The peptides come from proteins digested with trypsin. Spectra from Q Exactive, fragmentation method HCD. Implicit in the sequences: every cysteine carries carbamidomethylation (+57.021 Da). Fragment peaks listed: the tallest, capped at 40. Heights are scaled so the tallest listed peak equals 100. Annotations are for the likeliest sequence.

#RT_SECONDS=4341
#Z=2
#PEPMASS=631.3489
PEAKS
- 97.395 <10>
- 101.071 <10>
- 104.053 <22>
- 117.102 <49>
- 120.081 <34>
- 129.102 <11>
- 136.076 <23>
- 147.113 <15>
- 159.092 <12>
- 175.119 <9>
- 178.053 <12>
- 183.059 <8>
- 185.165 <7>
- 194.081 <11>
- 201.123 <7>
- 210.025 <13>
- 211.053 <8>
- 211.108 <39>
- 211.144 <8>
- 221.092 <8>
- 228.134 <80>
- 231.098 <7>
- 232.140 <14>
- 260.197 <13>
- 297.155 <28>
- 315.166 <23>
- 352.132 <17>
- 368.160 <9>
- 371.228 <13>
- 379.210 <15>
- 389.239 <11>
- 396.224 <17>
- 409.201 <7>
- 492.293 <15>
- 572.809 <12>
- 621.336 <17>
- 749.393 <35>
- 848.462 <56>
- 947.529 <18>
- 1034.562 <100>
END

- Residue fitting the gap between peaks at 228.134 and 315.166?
  The two peaks differ by 87.032; this matches serine (S), residue mass 87.032.

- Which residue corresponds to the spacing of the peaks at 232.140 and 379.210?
  gap=147.070; residue=phenylalanine (F); residue mass=147.068

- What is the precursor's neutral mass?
  The value is 1260.683 Da, the product of (m/z − 1.00728) and 2.

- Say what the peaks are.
  y1 at 175.119 | y2 at 232.140 | y3 at 379.210 | y4 at 492.293 | y5 at 621.336 | y6 at 749.393 | y7 at 848.462 | y8 at 947.529 | y9 at 1034.562 | b2 at 228.134 | b3 at 315.166 | y10-H2O 2+ at 572.809 | b2-NH3 at 211.108 | b3-H2O at 297.155 | b4-H2O at 396.224 | imm Q at 101.071 | imm F at 120.081

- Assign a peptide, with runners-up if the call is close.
  1) VQSVVQEIFGR 99%

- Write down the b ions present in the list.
  b2 and b3.

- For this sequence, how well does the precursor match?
  We calculate m/z 631.3486, so the error is +0.5 ppm.